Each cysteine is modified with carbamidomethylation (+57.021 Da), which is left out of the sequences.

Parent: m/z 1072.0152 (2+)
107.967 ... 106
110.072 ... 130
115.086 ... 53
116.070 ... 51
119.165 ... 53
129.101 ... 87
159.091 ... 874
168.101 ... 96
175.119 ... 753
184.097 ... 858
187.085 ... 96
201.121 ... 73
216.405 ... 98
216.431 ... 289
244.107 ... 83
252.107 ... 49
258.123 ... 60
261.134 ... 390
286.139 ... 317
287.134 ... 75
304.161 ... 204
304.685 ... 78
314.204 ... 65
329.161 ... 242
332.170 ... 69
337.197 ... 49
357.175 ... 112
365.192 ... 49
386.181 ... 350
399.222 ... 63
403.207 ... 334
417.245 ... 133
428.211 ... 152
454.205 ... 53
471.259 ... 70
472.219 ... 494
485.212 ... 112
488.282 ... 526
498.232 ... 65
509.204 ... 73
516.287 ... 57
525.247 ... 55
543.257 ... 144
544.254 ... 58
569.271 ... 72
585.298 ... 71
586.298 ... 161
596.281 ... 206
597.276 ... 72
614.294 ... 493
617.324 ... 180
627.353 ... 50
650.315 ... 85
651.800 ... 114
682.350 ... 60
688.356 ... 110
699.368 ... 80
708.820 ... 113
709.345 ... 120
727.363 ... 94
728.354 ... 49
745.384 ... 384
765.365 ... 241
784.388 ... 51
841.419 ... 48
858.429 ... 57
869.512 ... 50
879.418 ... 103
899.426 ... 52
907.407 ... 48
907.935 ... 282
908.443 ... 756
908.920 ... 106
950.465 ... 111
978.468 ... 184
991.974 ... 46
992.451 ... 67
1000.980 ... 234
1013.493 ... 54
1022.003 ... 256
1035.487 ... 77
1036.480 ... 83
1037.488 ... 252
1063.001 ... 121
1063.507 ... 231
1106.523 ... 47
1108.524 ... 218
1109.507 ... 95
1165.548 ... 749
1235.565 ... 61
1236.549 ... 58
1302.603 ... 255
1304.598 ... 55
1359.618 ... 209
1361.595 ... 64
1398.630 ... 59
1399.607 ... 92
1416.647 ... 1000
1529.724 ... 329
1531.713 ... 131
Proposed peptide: AAWGK(+100.02)IGGHGAEYGAEALER
Assignment confidence: 0.99
Alternative assignments: -
Modified residues: succinylation on K5; Molecular formula: C94H139N27O31; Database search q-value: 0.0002; Observed mass: 2142.016 Da; Residues whose order the peaks leave open: none
Peak labels: immonium H = 110.07, a2 = 115.09, immonium W = 159.09, y1 = 175.12, int. WG = 244.11, int. GGH = 252.11, int. AW = 258.12, int. GK(+100.02) = 286.14, y2-NH3 = 287.13, y2 = 304.16, b3 = 329.16, int. IGGH = 365.19, b4 = 386.18, int. GK(+100.02)I = 399.22, y3 = 417.25, y4-NH3 = 471.26, int. WGK(+100.02) = 472.22, y4 = 488.28, int. AWGK(+100.02) = 543.26, int. WGK(+100.02)I = 585.30, a5 = 586.30, b5-H2O = 596.28, b5-NH3 = 597.28, b5 = 614.29, y5 = 617.32, y12++ = 651.80, y6 = 688.36, y14++ = 708.82, y7-H2O = 727.36, y7-NH3 = 728.35, y7 = 745.38, y15++ = 765.37, b7 = 784.39, b8 = 841.42, y16++ = 879.42, y17-NH3++ = 899.43, y17++ = 907.94, y8 = 908.44, b9 = 978.47, y18-H2O++ = 991.97, y18-NH3++ = 992.45, y18++ = 1000.98, b10 = 1035.49, y19++ = 1036.48, y9 = 1037.49, precursor-H2O++ = 1063.00, precursor-NH3++ = 1063.51, b11 = 1106.52, y10 = 1108.52, y11 = 1165.55, b12 = 1235.57, y12 = 1302.60, y13 = 1359.62, b13 = 1398.63, y14-NH3 = 1399.61, y14 = 1416.65, y15 = 1529.72

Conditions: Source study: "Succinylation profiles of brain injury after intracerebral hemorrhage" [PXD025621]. Source species: Mus musculus. Recorded for this sample: strain: C57BL/6; material: brain tissue; treatment: sham (saline injection); time: 3 days after surgery; extract: succinyllysine-enriched peptides. Digestion: trypsin. Peptides were fragmented with HCD and the spectra were recorded on Q Exactive HF.